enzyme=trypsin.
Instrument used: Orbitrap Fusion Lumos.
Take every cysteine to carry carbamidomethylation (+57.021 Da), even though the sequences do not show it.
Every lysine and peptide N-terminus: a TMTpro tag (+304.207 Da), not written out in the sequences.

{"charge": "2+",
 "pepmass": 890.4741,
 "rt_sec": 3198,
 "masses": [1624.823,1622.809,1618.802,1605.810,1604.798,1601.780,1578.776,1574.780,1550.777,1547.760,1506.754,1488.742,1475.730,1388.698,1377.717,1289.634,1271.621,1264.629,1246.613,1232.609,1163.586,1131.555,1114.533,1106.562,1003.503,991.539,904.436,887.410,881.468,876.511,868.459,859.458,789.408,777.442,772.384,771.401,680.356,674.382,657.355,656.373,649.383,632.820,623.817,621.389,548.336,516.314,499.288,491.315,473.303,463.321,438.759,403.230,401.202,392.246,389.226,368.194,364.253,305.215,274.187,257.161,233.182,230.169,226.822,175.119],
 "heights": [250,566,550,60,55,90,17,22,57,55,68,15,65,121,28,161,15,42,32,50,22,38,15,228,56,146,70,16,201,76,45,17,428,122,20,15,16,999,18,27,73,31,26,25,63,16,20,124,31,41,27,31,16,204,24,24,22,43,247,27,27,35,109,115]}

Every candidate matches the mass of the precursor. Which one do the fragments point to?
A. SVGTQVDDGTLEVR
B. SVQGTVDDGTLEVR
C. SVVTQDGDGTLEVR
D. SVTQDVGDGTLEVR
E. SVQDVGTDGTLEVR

A fits best.

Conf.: secure, 99%
Identified fragments: y_1 = 175.119 | y_2-17 = 257.161 | y_2 = 274.187 | tag ion = 305.215 | a_1 = 364.253 | b_1 = 392.246 | internal-GTLE = 401.202 | y_3 = 403.230 | a_2 = 463.321 | b_2-18 = 473.303 | b_2 = 491.315 | y_4-17 = 499.288 | y_4 = 516.314 | b_3 = 548.336 | a_4 = 621.389 | b_4 = 649.383 | y_6-18 = 656.373 | y_6-17 = 657.355 | y_6 = 674.382 | y_7-18 = 771.401 | y_7-17 = 772.384 | b_5 = 777.442 | y_7 = 789.408 | b_6 = 876.511 | precursor-18^2 = 881.468 | y_8-17 = 887.410 | y_8 = 904.436 | b_7 = 991.539 | y_9 = 1003.503 | b_8 = 1106.562 | y_10-17 = 1114.533 | y_10 = 1131.555 | b_9 = 1163.586 | y_11 = 1232.609 | b_10-18 = 1246.613 | b_10 = 1264.629 | y_12-18 = 1271.621 | y_12 = 1289.634 | b_11 = 1377.717 | y_13 = 1388.698 | b_12-18 = 1488.742 | b_12 = 1506.754